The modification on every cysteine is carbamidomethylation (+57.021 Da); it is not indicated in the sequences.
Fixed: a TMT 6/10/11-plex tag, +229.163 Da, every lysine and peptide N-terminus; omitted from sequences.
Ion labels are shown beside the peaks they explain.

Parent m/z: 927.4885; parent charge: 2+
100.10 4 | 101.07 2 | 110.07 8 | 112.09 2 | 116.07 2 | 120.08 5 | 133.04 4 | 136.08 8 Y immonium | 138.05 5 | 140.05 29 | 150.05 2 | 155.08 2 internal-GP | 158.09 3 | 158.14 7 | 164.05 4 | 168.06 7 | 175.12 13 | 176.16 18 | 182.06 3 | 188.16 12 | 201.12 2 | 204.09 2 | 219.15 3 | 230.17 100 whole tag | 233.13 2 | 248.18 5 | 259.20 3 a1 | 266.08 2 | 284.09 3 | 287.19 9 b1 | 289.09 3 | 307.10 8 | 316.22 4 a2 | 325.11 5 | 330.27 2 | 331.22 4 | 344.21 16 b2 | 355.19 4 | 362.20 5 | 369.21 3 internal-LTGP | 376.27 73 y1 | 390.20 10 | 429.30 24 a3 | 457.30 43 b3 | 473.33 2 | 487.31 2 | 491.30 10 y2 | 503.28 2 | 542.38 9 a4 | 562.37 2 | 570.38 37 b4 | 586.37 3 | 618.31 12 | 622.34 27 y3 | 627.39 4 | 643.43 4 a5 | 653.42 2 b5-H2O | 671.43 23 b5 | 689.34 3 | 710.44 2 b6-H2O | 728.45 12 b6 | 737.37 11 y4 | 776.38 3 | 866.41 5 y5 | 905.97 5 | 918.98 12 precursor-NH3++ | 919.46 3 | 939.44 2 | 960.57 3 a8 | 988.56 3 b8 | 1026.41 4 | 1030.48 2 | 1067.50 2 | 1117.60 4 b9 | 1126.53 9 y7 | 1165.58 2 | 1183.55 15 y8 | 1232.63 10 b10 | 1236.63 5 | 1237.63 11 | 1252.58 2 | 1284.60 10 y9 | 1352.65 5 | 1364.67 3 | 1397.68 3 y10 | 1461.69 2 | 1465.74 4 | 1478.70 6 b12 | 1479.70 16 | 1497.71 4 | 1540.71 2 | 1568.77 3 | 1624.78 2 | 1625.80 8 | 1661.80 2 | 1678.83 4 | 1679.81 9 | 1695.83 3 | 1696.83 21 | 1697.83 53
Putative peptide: GGLLTGPYEDMDK (99%)
PTMs: only the fixed ones; Explained intensity: 55%; Bond coverage: 11 of 12; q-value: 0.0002; Protein: Dimethylglycine dehydrogenase, mitochondrial (NEMVEDRAFT_v1g243380, A7S7H8); Protein's organism: Nematostella vectensis; Precursor neutral mass: 1852.962 Da

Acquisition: Species sampled: Nematostella vectensis. Recorded for this sample: material: decellularized mesoglea (extracellular matrix). Proteolytic enzyme: trypsin. The mass spectrometer used for acquisition was Q Exactive.